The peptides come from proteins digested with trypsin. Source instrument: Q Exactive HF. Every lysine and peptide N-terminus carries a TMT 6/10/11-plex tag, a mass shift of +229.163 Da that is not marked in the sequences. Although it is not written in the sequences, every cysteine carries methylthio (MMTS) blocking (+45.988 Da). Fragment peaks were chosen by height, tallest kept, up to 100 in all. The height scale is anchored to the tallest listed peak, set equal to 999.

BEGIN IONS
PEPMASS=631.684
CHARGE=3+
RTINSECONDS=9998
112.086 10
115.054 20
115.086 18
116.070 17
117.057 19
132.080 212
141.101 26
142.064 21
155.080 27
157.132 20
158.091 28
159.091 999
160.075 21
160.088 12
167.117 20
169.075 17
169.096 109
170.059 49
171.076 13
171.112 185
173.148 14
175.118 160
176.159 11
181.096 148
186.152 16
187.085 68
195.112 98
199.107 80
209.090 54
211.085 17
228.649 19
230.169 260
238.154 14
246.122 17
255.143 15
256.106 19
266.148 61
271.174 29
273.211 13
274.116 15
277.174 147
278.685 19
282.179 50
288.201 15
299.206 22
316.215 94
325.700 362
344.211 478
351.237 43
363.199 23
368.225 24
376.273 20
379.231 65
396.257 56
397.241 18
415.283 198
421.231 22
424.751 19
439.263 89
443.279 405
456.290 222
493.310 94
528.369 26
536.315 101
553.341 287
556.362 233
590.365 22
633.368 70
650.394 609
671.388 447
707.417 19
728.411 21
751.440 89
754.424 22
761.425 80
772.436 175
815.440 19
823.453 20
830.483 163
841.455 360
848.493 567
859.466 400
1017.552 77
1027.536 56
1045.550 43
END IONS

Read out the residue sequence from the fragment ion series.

In neutral form, the 3+ precursor at m/z 631.684 has a mass of 1892.030 Da.

With water plus a proton (19.018) as the starting point, the y ladder from the C-terminus reads:
y1 175.118: +156.100 = R
y2 288.201: +113.083 = L/I
y4 456.290: +168.089 = tentatively A + P, order unknown
y5 553.341: +97.051 = P
y6 650.394: +97.053 = P
y7 751.440: +101.046 = T
y8 848.493: +97.053 = P
Subtract the last y ion from the whole peptide (MH+): 1044.54 = an open gap

b ladder, starting at 1.007 for a proton, read from the N-terminus:
b1 344.211: +343.204 = N with the terminal +229.16
b2 443.279: +99.068 = V
b3 556.362: +113.083 = L/I
b4 671.388: +115.026 = D
b5 772.436: +101.048 = T
b6 859.466: +87.030 = S
b7 1045.550: +186.084 = W

These singly charged ions give only part of the sequence: NVLDTSWPTPP<168.089>LR. Leu and Ile weigh the same, so both are written L.

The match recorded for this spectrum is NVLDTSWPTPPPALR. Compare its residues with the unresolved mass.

PA weighs 168.090, for the gap of 168.089.
The peptide's calculated mass is 1892.036 Da.

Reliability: 0.99
Fragment ions: Imm-R-NH3 = 112.086 | PA-CO internal = 141.101 | y1-NH3 = 158.091 | Imm-W = 159.091 | PP-CO internal = 167.117 | PA internal = 169.096 | PT-CO internal = 171.112 | y1 = 175.118 | PT-H2O internal = 181.096 | PP internal = 195.112 | PT internal = 199.107 | y4++ = 228.649 | whole tag = 230.169 | SW-CO internal = 246.122 | SW-H2O internal = 256.106 | PPA internal = 266.148 | y2-NH3 = 271.174 | SW internal = 274.116 | y5++ = 277.174 | PAL internal = 282.179 | y2 = 288.201 | a1 = 316.215 | y6++ = 325.700 | b1 = 344.211 | PPPA internal = 363.199 | PPAL internal = 379.231 | a2 = 415.283 | y8++ = 424.751 | y4-NH3 = 439.263 | b2 = 443.279 | y4 = 456.290 | a3 = 528.369 | y5-NH3 = 536.315 | y5 = 553.341 | b3 = 556.362 | y6-NH3 = 633.368 | y6 = 650.394 | b4 = 671.388 | y7 = 751.440 | b5-H2O = 754.424 | b5 = 772.436 | y8-H2O = 830.483 | b6-H2O = 841.455 | y8 = 848.493 | b6 = 859.466 | y9-NH3 = 1017.552 | b7-H2O = 1027.536 | b7 = 1045.550